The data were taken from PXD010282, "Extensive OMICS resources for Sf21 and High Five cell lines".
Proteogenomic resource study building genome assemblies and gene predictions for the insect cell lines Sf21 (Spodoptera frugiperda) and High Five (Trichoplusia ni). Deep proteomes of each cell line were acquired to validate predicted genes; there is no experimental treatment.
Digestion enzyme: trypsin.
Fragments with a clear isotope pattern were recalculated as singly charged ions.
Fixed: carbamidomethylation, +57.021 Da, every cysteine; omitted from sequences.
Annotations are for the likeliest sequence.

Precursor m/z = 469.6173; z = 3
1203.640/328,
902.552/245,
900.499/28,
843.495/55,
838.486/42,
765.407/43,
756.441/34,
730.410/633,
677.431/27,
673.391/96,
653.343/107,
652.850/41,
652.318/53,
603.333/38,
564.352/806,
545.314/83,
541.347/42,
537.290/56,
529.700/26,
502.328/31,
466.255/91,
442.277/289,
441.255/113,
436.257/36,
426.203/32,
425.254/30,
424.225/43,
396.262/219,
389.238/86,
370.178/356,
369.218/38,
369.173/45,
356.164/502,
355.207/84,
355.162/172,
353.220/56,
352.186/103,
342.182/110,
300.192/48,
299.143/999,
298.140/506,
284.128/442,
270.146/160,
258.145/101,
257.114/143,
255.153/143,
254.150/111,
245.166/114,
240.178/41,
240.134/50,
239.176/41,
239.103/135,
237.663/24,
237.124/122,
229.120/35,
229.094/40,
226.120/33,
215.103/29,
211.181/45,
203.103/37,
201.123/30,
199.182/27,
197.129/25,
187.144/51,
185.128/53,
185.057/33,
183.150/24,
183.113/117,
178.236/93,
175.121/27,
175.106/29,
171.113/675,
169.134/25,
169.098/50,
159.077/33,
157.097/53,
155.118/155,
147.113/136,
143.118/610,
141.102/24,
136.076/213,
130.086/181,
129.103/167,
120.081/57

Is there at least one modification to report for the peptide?
Negative.

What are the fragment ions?
147.113 (y1), 389.238 (y3), 502.328 (y4), 673.391 (y6), 730.410 (y7), 843.495 (y8), 396.262 (b4), 564.352 (b6), 677.431 (b7), 129.103 (y1-H2O), 130.086 (y1-NH3), 258.145 (y2-H2O), 226.120 (internal-GPA), 229.094 (internal-GGN), 436.257 (internal-PIGPA)

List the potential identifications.
KPIGPAIGGNLLEK, confident, 99%